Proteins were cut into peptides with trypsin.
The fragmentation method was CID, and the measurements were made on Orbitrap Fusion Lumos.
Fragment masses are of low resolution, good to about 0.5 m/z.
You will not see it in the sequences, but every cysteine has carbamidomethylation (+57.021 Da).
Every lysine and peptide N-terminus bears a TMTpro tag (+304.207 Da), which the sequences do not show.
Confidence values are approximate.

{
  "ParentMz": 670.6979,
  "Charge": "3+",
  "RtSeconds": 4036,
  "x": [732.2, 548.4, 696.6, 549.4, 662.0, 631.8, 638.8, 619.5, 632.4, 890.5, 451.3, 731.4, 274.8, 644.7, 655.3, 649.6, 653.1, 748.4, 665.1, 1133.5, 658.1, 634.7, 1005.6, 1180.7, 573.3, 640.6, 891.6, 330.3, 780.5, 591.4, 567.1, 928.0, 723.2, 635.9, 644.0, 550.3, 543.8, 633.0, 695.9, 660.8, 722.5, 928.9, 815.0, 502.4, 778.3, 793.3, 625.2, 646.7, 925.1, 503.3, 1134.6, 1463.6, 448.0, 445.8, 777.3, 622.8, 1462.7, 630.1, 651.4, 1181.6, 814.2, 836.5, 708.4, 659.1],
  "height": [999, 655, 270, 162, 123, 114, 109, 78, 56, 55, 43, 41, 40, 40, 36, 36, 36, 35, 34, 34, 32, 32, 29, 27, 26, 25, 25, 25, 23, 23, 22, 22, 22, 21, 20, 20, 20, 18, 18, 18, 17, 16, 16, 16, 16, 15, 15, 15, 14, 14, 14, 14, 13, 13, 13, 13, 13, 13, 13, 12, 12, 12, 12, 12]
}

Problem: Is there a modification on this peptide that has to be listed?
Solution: No, none.

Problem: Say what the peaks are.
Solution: y2^2+ at 274.8; y1 at 451.3; y2 at 548.4; y2 13C at 549.4; b3-H2O at 573.3; b3 at 591.4; y3 at 619.5; b8^2+ at 631.8; b9^2+ at 696.6; y4-NH3 at 731.4; b10^2+ at 732.2; y4 at 748.4; b11^2+ at 780.5; b5 at 890.5; b5 13C at 891.6; b7 at 1133.5; b7 13C at 1134.6; b10 at 1462.7; b10 13C at 1463.6

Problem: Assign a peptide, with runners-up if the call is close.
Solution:
#1 SAQWLDQEEAPK 0.99

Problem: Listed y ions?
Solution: y1, y2, y3 and y4.